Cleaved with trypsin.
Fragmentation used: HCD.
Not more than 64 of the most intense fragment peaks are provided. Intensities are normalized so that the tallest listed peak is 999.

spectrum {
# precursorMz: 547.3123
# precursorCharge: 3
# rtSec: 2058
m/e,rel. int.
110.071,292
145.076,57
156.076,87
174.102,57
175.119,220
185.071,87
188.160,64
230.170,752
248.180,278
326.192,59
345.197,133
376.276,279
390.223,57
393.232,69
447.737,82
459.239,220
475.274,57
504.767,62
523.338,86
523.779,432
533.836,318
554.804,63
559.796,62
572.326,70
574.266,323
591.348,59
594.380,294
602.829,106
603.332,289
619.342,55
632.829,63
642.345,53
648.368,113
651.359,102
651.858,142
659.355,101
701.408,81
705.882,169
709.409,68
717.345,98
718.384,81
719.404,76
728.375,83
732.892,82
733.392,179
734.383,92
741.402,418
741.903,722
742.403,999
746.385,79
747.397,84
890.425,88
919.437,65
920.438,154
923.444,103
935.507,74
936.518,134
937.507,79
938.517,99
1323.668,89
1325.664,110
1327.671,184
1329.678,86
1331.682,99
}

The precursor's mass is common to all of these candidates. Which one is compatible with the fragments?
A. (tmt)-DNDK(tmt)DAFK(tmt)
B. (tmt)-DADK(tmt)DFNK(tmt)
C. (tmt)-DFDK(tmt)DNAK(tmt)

Answer: A
b and y ions that find a matching peak: 12 for A, 4 for B and 4 for C.

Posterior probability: 99%
Matched peaks: 230.170 is cleaved tag; 523.779 is b5^2+; 574.266 is b3; 533.836 is y5^2+; 594.380 is y3; 376.276 is y1; 459.239 is b2; 345.197 is b1; 648.368 is y7^2+; 659.355 is internal DK(tmt)DA; 523.338 is y2; 709.409 is y4; 632.829 is b7^2+; 591.348 is y6^2+